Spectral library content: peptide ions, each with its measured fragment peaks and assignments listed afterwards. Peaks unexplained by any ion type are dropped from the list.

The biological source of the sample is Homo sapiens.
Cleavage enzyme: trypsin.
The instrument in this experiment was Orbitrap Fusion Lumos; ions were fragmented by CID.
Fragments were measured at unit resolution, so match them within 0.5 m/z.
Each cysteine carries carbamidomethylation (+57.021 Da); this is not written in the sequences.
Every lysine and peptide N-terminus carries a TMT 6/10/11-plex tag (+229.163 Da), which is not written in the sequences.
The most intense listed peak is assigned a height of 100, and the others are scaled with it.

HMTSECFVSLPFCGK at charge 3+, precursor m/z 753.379
```text
376.28,14 (y1)
419.28,32 (y5++)
433.27,10 (y2)
475.71,6 (y6++)
561.87,12 (b7++)
593.39,10 (y3)
611.36,34 (b8++)
645.93,61 (b9-H2O++)
654.85,22 (b9++)
702.41,100 (b10-H2O++)
711.48,12 (b10++)
723.46,58 (y4-NH3)
740.36,13 (y4)
833.43,6 (b12++)
837.45,93 (y5)
838.38,13 (y5 iso1)
913.46,7 (b13++)
950.59,6 (y6)
1037.60,9 (y7)
1421.72,13 (b10)
```
Posterior probability: 99%

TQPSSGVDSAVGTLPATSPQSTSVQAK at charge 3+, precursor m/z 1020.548
```text
376.35,5 (y1)
447.33,5 (y2)
459.36,10 (b2)
575.35,9 (y3)
576.43,3 (y3 iso1)
580.57,13 (b10++)
588.10,10 (y9++)
630.12,26 (b11++)
674.49,4 (y4)
700.15,36 (b13-H2O++)
709.20,15 (b13++)
761.56,8 (y5)
762.52,4 (y5 iso1)
765.90,39 (y13++ or b14++)
822.74,10 (y14++)
886.51,8 (b7)
900.24,6 (b17++)
901.82,12 (y16++)
934.45,7 (b18-H2O++)
943.82,4 (b18++)
949.54,5 (y7)
1159.63,9 (b10)
1160.62,6 (b10 iso1)
1174.73,37 (y9)
1175.71,24 (y9 iso1)
1258.71,12 (b11)
1259.66,10 (b11 iso1)
1261.77,18 (y10)
1262.80,14 (y10 iso1)
1343.14,17 (b26++)
1362.85,4 (y11)
1398.76,5 (b13-H2O)
1416.78,8 (b13)
1417.79,7 (b13 iso1)
1529.86,38 (b14)
1530.89,100 (y13)
1531.88,63 (y13 iso1)
```
Posterior probability: 99%

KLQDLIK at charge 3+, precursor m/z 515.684
```text
350.83,9 (b2++ or y4-NH3++)
376.29,16 (y1)
472.38,100 (b4++)
489.42,12 (y2)
509.94,13 (precursor-H2O+++)
528.92,13 (b5++)
585.51,12 (b6++ or y3-NH3)
587.43,3 (b1)
602.50,38 (y3)
603.55,3 (y3 iso1)
717.47,9 (y4)
845.55,2 (y5)
943.56,3 (b4)
958.60,3 (y6)
```
Posterior probability: 85%
Next best: KIQDLLK 15%

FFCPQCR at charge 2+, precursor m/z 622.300
```text
318.18,15 (y2-NH3)
349.27,17 (a1)
377.27,46 (b1)
496.43,11 (a2)
524.35,37 (b2)
543.27,23 (y4-NH3)
560.29,36 (y4)
613.27,16 (precursor-H2O++)
656.37,19 (a3)
684.38,100 (b3)
703.26,6 (y5-NH3)
720.36,37 (y5)
867.43,88 (y6)
868.40,14 (y6 iso1)
881.46,9 (a5)
909.45,52 (b5)
1041.52,8 (a6)
1069.51,20 (b6)
```
Posterior probability: 99%

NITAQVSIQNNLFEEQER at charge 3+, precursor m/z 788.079
```text
304.24,11 (y2)
428.90,17 (b6++)
432.19,20 (y3)
457.26,8 (b2)
558.37,16 (b3)
561.32,39 (y4)
562.33,9 (y4 iso1)
590.14,9 (y9++)
629.48,20 (b4)
650.35,23 (b10++)
653.73,10 (y10++)
672.36,8 (y5-H2O)
690.37,52 (y5)
691.35,21 (y5 iso1)
707.25,56 (b11++)
710.64,17 (y11++)
754.23,17 (y12++)
757.52,34 (b5)
758.51,12 (b5 iso1)
763.45,75 (b12++)
819.49,8 (y6-H2O)
837.45,100 (y6)
838.40,42 (y6 iso1)
856.60,49 (b6)
857.56,27 (b6 iso1)
925.59,20 (b7-H2O)
943.59,17 (b7)
950.50,19 (y7)
1056.73,32 (b8)
1057.71,23 (b8 iso1)
1064.56,19 (y8)
1065.56,16 (y8 iso1)
1178.65,27 (y9)
1179.60,23 (y9 iso1)
1184.78,9 (b9)
1289.68,9 (y10-NH3)
1290.61,8 (y10-NH3 iso1)
1306.75,16 (y10)
```
Posterior probability: 99%